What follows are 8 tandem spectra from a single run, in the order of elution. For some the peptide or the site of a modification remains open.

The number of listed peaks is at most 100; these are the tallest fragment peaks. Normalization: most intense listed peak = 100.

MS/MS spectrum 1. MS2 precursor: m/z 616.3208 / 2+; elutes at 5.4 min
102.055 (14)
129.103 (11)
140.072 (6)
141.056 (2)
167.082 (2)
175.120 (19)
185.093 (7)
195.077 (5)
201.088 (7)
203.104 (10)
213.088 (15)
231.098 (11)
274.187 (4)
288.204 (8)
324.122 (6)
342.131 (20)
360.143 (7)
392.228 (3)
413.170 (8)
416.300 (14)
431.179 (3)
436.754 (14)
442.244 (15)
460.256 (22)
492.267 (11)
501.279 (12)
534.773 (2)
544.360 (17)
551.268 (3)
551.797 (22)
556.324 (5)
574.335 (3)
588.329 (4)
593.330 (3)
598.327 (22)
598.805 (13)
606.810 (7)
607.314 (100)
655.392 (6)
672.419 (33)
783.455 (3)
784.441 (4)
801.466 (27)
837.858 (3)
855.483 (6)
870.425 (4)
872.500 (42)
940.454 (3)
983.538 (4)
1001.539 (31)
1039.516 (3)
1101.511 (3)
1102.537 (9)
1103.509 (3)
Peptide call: ETEAEQQKIR 99%
Molecular formula: C50H86N16O20
Calculated monoisotopic mass: 1230.6204 Da
Bonds covered: 9 of 9
Source protein: Flotillin, C-terminal domain protein (DEACI_0823, A0A8S0WWC2)
Explained peaks:
175.120 y1
288.204 y2
416.300 y3
544.360 y4
672.419 y5
801.466 y6
872.500 y7
436.754 y7²⁺
1001.539 y8
501.279 y8²⁺
551.797 y9²⁺
231.098 b2
360.143 b3
431.179 b4
655.392 y5-NH3
783.455 y6-H2O
784.441 y6-NH3
392.228 y6-H2O²⁺
983.538 y8-H2O
492.267 y8-H2O²⁺
213.088 b2-H2O
342.131 b3-H2O
413.170 b4-H2O
1039.516 b9-H2O
102.055 a1
203.104 a2
607.314 p-H2O²⁺
201.088 internal EA

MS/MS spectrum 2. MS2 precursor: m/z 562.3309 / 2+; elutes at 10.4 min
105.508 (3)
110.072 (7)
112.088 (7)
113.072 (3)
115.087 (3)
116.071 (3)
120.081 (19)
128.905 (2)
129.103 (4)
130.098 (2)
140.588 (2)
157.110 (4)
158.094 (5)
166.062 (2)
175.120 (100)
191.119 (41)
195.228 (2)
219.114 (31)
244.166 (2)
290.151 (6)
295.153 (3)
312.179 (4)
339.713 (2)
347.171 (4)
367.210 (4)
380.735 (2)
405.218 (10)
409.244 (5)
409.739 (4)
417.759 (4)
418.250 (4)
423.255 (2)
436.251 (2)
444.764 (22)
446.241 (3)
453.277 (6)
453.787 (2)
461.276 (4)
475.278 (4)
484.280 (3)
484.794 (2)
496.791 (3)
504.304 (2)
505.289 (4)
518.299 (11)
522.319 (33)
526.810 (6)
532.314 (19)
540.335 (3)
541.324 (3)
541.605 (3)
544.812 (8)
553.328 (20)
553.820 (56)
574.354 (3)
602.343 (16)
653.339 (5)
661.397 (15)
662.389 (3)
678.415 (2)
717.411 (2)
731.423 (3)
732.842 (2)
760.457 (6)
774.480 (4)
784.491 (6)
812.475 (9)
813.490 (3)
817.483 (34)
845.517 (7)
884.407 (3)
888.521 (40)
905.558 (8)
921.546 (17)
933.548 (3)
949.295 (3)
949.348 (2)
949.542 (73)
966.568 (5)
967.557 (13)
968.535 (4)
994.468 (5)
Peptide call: AFAGVRPLHR 99%
Molecular formula: C51H82N18O11
Calculated monoisotopic mass: 1122.6410 Da
Bonds covered: 8 of 9
Source protein: glycerol-3-phosphate dehydrogenase (DEACI_1301, A0A8S0W2E3)
Explained peaks:
175.120 y1
312.179 y2
522.319 y4
678.415 y5
339.713 y5²⁺
417.759 y7²⁺
453.277 y8²⁺
526.810 y9²⁺
219.114 b2
290.151 b3
347.171 b4
446.241 b5
602.343 b6
812.475 b8
949.542 b9
475.278 b9²⁺
157.110 y1-H2O
158.094 y1-NH3
295.153 y2-NH3
504.304 y4-H2O
505.289 y4-NH3
661.397 y5-NH3
760.457 y6-NH3
380.735 y6-NH3²⁺
817.483 y7-NH3
409.244 y7-NH3²⁺
888.521 y8-NH3
444.764 y8-NH3²⁺
518.299 y9-NH3²⁺
191.119 a2
418.250 a5
784.491 a8
921.546 a9
553.328 p-H2O²⁺
553.820 p-NH3²⁺
110.072 Imm-H
112.088 Imm-R-NH3
120.081 Imm-F

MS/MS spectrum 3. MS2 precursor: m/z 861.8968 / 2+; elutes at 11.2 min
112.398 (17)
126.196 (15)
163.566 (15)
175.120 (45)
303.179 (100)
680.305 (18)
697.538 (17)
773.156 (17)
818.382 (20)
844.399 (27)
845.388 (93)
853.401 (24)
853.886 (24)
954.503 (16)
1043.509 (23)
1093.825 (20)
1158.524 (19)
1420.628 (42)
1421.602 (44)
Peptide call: ATSGNNRLGGDDFDQR 90%
Molecular formula: C68H107N25O28
Calculated monoisotopic mass: 1721.7717 Da
Bonds covered: 4 of 15
Source protein: Chaperone protein DnaK (dnaK, A0A8S0WDN3)
Explained peaks:
175.120 y1
303.179 y2
680.305 y5
1158.524 b12
1420.628 b14

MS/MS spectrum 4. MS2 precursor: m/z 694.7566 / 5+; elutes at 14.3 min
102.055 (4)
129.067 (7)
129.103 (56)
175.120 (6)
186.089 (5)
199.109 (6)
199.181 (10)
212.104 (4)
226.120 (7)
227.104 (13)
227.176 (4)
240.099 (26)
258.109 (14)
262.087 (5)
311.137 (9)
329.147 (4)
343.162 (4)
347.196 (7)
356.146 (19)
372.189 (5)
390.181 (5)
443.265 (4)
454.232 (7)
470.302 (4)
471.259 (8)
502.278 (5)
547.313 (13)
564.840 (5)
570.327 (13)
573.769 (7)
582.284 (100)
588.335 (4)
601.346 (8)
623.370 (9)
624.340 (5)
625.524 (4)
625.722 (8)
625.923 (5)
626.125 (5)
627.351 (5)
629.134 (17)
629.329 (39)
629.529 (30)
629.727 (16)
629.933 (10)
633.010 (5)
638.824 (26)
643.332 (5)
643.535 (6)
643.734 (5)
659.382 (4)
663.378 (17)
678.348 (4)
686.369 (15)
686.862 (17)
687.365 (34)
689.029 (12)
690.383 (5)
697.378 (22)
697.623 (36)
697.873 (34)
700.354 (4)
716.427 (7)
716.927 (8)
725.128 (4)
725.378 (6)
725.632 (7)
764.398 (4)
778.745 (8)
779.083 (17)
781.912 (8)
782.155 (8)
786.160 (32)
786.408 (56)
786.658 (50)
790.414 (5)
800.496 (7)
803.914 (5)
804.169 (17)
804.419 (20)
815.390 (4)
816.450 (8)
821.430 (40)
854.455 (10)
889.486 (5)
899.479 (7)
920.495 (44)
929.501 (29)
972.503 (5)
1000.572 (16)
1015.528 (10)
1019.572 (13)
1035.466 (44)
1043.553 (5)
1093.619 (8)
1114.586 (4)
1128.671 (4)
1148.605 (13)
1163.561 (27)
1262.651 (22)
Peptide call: EQAPEEPQNLSTNRDEAEPLKPVHTGEKIGR 90%
Molecular formula: C146H237N45O53
Calculated monoisotopic mass: 3468.7233 Da
Bonds covered: 12 of 30
Source protein: Protein translocase subunit SecA (secA, A0ABM9R9V2)
Explained peaks:
175.120 y1
659.382 y6
1093.619 y10
547.313 y10²⁺
716.427 y13²⁺
816.450 y15²⁺
778.745 y21³⁺
854.455 y23³⁺
929.501 y25³⁺
972.503 y26³⁺
1015.528 y27³⁺
643.332 y29⁵⁺
258.109 b2
329.147 b3
240.099 b2-H2O
311.137 b3-H2O
102.055 a1
643.535 y29⁵⁺ 13C
643.734 y29⁵⁺ 13C2
716.927 y13²⁺ 13C
779.083 y21³⁺ 13C
Further peaks fit a co-eluting peptide: M[Oxidation]NKAELVAAVAEK, 2+, precursor 695.38. Ions: b2 262.087, y3 347.196, b3 390.181, y6 588.335, y8 800.496, y10 1000.572, b10 1043.553, y11 1128.671

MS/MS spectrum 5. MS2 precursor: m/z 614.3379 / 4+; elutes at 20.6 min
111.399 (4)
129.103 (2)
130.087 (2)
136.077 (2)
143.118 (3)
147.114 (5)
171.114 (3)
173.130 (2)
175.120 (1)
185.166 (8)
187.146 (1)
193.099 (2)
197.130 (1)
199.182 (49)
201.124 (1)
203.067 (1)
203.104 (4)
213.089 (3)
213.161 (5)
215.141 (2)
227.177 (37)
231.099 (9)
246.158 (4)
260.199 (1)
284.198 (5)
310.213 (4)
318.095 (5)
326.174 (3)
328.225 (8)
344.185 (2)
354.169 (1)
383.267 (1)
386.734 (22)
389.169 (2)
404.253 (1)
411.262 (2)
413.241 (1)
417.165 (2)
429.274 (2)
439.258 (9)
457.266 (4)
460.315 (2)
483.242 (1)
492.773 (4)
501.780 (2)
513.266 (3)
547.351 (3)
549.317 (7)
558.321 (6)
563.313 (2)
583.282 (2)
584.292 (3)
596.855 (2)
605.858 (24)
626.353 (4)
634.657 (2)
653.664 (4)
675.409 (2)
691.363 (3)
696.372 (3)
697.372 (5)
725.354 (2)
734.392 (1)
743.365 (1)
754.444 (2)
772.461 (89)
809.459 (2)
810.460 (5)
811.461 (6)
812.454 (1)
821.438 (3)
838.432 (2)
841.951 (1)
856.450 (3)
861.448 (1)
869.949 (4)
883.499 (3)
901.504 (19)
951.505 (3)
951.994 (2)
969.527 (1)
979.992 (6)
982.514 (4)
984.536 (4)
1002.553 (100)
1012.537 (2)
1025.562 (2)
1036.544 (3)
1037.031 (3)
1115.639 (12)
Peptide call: VIAVLGYGSQGHAQAQNLKDSGLK 90%
Molecular formula: C107H176N32O34
Calculated monoisotopic mass: 2453.3027 Da
Bonds covered: 11 of 23
Source protein: Ketol-acid reductoisomerase (NADP(+)) (ilvC, A0A8S0XBV1)
Explained peaks:
147.114 y1
260.199 y2
404.253 y4
501.780 y9²⁺
869.949 y17²⁺
634.657 y18³⁺
979.992 y19²⁺
653.664 y19³⁺
1036.544 y20²⁺
213.161 b2
284.198 b3
383.267 b4
691.363 b14²⁺
129.103 y1-H2O
130.087 y1-NH3
696.372 y13-H2O²⁺
185.166 a2
136.077 Imm-Y
Further peaks fit a co-eluting peptide: ILTEPQSSLIK, 2+, precursor 614.86. Ions: b2 227.177, b3 328.225, b4 457.266, y4 460.315, y5 547.351, y6 675.409, y7 772.461, b8 856.450, y8 901.504, b9 969.527, y9 1002.553, y10 1115.639

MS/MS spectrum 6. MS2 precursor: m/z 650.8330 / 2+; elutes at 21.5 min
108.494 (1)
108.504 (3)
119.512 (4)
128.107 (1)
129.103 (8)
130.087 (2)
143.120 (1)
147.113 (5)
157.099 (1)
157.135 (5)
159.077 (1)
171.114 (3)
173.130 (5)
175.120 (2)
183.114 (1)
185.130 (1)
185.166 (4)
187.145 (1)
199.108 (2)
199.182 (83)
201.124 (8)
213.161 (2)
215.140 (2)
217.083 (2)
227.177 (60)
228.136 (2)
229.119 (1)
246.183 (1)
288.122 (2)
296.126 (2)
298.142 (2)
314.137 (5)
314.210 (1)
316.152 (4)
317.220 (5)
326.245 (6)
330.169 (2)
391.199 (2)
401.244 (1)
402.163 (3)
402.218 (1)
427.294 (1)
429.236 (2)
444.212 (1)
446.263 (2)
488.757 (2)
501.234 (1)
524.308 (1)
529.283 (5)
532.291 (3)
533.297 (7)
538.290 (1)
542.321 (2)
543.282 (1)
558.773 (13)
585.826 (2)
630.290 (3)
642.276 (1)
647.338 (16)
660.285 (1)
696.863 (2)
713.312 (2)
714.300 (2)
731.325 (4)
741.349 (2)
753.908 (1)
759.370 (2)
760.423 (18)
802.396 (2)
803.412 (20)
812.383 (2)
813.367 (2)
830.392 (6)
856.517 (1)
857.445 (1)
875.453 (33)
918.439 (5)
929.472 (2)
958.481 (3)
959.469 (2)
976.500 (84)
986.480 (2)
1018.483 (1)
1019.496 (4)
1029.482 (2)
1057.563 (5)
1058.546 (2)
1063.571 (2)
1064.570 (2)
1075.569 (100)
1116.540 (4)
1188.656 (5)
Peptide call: AIPTDPGMTLER 90%
Molecular formula: C55H93N15O19S
Calculated monoisotopic mass: 1299.6493 Da
Bonds covered: 5 of 11
Source protein: DNA-directed DNA polymerase (DEACI_1974, A0A8S0WPZ3)
Explained peaks:
175.120 y1
803.412 y7
918.439 y8
1019.496 y9
1116.540 y10
558.773 y10²⁺
185.130 b2
157.135 a2
Further peaks fit a co-eluting peptide: LIVTDINSEAVK, 2+, precursor 651.37. Ions: y1 147.113, b2 227.177, y2 246.183, y3 317.220, b3 326.245, b4 427.294, y4 446.263, y5 533.297, b5 542.321, y6 647.338, y7 760.423, y8 875.453, y9 976.500, y10 1075.569, y11 1188.656

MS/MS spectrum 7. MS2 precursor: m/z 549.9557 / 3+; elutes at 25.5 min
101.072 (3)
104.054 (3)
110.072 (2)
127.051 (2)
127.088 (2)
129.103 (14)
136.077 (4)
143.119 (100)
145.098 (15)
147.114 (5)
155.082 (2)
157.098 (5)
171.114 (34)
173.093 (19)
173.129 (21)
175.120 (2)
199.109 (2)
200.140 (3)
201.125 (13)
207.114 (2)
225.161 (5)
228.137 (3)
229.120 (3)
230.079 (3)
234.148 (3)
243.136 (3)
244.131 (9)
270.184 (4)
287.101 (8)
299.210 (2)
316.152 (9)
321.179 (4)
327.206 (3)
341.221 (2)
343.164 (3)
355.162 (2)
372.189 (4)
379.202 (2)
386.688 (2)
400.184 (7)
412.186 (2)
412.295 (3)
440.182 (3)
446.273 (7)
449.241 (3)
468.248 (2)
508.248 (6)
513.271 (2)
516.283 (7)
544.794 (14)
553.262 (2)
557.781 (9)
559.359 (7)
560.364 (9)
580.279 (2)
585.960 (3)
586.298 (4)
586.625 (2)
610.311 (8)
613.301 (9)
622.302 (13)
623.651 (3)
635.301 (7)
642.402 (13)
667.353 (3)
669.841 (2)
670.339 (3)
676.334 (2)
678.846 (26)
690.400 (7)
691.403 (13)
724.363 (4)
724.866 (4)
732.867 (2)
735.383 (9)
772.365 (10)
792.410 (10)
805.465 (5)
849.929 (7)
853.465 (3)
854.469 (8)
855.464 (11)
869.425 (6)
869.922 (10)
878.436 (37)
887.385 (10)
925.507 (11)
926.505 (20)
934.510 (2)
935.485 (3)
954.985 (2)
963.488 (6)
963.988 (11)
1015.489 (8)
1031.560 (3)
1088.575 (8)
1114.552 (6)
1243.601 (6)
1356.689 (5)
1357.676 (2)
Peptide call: SLDLMGPEYPIKER 99%
Molecular formula: C73H118N18O23S
Calculated monoisotopic mass: 1646.8338 Da
Bonds covered: 9 of 13
Source protein: Lantibiotic protection ABC super ATP binding cassette transporter (DEACI_0115, A0A8S0W648)
Explained peaks:
175.120 y1
642.402 y5
805.465 y6
934.510 y7
1031.560 y8
516.283 y8²⁺
1088.575 y9
544.794 y9²⁺
610.311 y10²⁺
724.363 y12²⁺
201.125 b2
316.152 b3
173.129 a2
104.054 Imm-M
136.077 Imm-Y
724.866 y12²⁺ 13C
Further peaks fit a co-eluting peptide: GLVGLGDNLLEVKDHGEQSSK, 4+, precursor 549.54. Ions: y1 147.114, b2 171.114, y2 234.148, b3 270.184, y3 321.179, b4 327.206, y4 449.241, y6 635.301, y7 772.365, y9 1015.489, y10 1114.552, y11 1243.601, y12 1356.689

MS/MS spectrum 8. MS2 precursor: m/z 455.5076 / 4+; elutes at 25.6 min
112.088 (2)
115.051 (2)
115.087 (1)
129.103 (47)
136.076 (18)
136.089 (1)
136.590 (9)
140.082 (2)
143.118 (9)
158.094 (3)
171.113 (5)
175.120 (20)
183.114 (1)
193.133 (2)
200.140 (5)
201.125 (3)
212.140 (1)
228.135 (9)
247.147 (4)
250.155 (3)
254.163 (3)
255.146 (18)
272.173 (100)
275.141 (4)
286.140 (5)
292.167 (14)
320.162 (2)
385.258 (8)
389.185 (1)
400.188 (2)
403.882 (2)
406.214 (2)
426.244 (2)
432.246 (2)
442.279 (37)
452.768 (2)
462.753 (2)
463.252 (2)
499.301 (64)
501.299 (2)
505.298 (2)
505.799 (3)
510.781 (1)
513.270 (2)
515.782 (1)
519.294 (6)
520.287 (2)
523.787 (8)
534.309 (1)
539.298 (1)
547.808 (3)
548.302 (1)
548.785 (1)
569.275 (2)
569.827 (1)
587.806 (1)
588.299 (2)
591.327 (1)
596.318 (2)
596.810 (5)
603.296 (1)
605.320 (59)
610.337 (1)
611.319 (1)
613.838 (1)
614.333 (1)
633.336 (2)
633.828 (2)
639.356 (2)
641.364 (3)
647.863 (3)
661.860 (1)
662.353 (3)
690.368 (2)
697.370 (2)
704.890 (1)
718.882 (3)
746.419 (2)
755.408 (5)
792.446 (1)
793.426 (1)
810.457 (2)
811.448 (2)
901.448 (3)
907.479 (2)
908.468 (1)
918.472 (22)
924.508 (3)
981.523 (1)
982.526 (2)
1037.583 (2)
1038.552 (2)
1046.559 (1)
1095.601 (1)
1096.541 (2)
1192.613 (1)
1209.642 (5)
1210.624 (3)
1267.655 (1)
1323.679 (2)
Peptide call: EIFSAADVARFLARPR 60%
Explained peaks:
175.120 y1
272.173 y2
136.590 y2²⁺
158.094 y1-NH3
254.163 y2-H2O
255.146 y2-NH3
286.140 internal ADV
112.088 Imm-R-NH3
Further peaks fit a co-eluting peptide: YKYNKLNLGDIGGIPR, 4+, precursor 456.01. Ions: b2 292.167, y3 385.258, y4 442.279, y5 499.301, b4 569.275, b5 697.370, b6 810.457, b8 1037.583

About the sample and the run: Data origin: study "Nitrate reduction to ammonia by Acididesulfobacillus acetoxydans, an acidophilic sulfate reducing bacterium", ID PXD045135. Origin (species): Acididesulfobacillus acetoxydans. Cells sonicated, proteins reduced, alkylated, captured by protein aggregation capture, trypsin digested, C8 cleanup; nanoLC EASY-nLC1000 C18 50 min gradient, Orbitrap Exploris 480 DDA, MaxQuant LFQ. Sample conditions: strain: DSM 29876; material: cells; medium: anoxic basal medium with glycerol and yeast extract; time: mid-exponential phase; treatment: nitrate as electron acceptor (20 mM nitrate). The digesting enzyme was trypsin. The peptide ions were fragmented by HCD; the mass spectrometer was Orbitrap Exploris 480.